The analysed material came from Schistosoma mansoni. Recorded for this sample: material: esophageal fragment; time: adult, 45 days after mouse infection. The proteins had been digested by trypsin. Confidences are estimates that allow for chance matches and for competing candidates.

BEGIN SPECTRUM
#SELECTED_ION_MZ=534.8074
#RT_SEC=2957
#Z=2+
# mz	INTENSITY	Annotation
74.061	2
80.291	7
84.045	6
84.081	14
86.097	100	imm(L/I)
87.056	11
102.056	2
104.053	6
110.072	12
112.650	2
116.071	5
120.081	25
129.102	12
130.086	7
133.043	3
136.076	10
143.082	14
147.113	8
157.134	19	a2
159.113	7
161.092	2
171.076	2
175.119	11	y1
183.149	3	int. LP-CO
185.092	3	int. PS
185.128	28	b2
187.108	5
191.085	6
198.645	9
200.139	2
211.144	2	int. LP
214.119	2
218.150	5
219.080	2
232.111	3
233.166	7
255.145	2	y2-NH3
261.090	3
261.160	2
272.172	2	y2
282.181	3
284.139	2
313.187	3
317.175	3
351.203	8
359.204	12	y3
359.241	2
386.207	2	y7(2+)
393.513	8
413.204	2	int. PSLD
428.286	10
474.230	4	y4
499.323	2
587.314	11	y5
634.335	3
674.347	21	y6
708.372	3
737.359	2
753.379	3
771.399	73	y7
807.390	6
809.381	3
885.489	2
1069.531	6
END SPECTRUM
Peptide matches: {"ALLPSLDSPR": 0.99}
Mods: none
Theoretical neutral mass: 1067.5975 Da
Precursor mass error: +2.6 ppm
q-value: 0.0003
Protein match: Putative dna-directed RNA polymerase II (G4VLA9)
Taxon: Schistosoma mansoni
Precursor neutral mass: 1067.600 Da